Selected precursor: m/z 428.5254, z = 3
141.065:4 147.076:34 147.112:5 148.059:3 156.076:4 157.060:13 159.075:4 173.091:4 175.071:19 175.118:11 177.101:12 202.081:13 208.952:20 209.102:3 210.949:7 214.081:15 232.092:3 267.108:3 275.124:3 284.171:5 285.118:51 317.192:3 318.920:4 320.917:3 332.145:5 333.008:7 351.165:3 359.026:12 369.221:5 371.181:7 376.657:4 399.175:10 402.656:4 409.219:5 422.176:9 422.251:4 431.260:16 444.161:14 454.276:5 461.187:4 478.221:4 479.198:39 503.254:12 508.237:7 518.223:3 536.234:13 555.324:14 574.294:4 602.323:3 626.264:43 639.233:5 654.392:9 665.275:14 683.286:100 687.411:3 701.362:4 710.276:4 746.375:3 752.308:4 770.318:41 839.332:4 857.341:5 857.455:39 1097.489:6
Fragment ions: 175.118 = y1, 209.102 = b2, 317.192 = y3, 503.254 = y5, 574.294 = y6, 639.233 = b6, 710.276 = b7
Candidate: AHGDEEAAGEAAR (prob. 0.90)
Modified residues: none; Elemental formula: C50H78N18O22; Calculated mass: 1282.5538 Da; Precursor error: +0.4 ppm; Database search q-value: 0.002; Source protein: Exocyst complex component 3-like protein 2 (EXOC3L2, Q2M3D2); Neutral mass: 1282.554 Da

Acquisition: organism=Homo sapiens. Sample conditions: material: kidney glomeruli (laser-microdissected, FFPE biopsy); clinical group: control (time zero kidney transplant). For digestion, trypsin was used. The instrument was Q Exactive.